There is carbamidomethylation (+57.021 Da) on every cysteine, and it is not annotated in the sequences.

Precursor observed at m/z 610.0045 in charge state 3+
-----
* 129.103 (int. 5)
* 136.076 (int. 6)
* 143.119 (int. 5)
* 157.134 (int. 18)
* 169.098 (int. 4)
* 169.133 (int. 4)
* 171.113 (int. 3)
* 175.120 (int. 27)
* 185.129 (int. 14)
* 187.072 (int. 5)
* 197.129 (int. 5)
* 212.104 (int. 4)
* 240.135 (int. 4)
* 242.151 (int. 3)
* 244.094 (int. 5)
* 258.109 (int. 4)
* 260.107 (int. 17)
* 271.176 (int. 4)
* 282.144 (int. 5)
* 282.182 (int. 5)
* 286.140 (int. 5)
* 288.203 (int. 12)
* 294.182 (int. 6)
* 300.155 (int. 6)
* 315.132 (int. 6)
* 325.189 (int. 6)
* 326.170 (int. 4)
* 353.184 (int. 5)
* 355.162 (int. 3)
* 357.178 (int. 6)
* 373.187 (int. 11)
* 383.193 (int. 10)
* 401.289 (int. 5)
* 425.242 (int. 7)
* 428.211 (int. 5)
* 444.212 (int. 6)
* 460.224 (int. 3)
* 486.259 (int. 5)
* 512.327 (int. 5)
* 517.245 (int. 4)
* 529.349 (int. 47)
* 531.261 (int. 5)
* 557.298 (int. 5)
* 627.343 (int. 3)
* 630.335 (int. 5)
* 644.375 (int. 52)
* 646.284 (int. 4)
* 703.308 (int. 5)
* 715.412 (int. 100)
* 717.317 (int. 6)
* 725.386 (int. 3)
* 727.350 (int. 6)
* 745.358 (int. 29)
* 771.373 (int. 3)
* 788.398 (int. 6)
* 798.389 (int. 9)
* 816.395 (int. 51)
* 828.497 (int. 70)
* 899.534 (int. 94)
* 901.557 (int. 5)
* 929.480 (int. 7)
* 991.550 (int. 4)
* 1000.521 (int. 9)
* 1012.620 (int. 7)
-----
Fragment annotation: [(175.120, "y1"), (288.203, "y2"), (401.289, "y3"), (529.349, "y4"), (644.375, "y5"), (715.412, "y6"), (828.497, "y7"), (899.534, "y8"), (1012.620, "y9"), (260.107, "b2"), (460.224, "b4"), (517.245, "b5"), (630.335, "b6"), (745.358, "b7"), (816.395, "b8"), (929.480, "b9"), (1000.521, "b10"), (271.176, "y2-NH3"), (627.343, "y5-NH3"), (727.350, "b7-H2O"), (798.389, "b8-H2O"), (788.398, "a8"), (143.119, "internal GL-CO"), (157.134, "internal AI-CO"), (171.113, "internal GL"), (185.129, "internal AI"), (187.072, "internal DA"), (242.151, "internal QL"), (244.094, "internal DQ"), (286.140, "internal GLD"), (300.155, "internal LDA"), (315.132, "internal ADQ"), (357.178, "internal DQL")]
Match: VCLSGLDAIALADQLIR, secure, 99%
PTMs: only the fixed ones
Formula: C79H138N22O25S
Calculated monoisotopic mass: 1826.9924 Da
Precursor mass error: -0.4 ppm
Matched intensity: 80%
Bonds covered: 14 of 16
Protein match: Probable acetyl-CoA acetyltransferase (SRIMR7_12435, A0ABY3Z019)
Observed mass: 1826.992 Da
Order not fixed by the main ion series: V1-C2, L3-S4

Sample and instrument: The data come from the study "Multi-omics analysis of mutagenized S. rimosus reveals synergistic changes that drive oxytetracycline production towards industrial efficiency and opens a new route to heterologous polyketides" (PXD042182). This one is from Streptomyces rimosus subsp. rimosus. Experimental condition: material: cells. The sample was digested using trypsin. MS/MS acquired on Q Exactive HF. Note that fragments of known charge are reported as if singly charged.